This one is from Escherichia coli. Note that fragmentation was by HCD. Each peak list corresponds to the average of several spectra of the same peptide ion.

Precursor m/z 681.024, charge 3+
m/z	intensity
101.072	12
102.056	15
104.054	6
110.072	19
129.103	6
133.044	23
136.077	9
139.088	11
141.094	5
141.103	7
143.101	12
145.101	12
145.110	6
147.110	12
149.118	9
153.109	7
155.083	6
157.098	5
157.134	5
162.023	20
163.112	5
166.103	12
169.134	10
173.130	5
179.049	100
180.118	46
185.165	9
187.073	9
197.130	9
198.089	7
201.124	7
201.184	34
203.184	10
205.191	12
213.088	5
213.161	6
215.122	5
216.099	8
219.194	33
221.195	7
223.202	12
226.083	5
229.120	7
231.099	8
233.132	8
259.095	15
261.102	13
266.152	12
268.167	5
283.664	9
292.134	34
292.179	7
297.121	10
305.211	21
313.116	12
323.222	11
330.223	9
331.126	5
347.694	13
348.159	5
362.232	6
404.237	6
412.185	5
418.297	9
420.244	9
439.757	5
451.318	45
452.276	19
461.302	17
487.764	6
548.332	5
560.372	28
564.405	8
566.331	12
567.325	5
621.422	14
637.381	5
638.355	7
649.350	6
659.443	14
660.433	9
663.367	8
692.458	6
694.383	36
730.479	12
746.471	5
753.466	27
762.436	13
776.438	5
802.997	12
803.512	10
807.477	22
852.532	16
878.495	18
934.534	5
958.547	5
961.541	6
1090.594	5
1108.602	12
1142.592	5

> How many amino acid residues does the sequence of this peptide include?
15 residues long.

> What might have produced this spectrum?
(itraq8)-FNQLATEIDNTVVLC(cam) - 99%

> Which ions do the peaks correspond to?
101.07 [Q immonium], 102.06 [E immonium], 133.04 [C(cam) immonium], 179.05 [y1], 292.13 [y2], 305.21 [tag ion], 313.12 [DNT-18 internal], 331.13 [DNT internal], 452.28 [b1], 548.33 [b2-18], 566.33 [b2], 567.33 [b2+i], 694.38 [b3], 807.48 [b4], 878.50 [b5], 961.54 [b6-18], 1090.59 [b7-18], 1108.60 [b7]

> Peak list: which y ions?
y1 and y2.

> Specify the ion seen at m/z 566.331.
Ion: b2. m/z: 566.331. Corresponds to the first 2 residues (FN), charge 1+.

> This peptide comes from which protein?
Thiol peroxidase (tpx, P0A862), residues 68 to 82.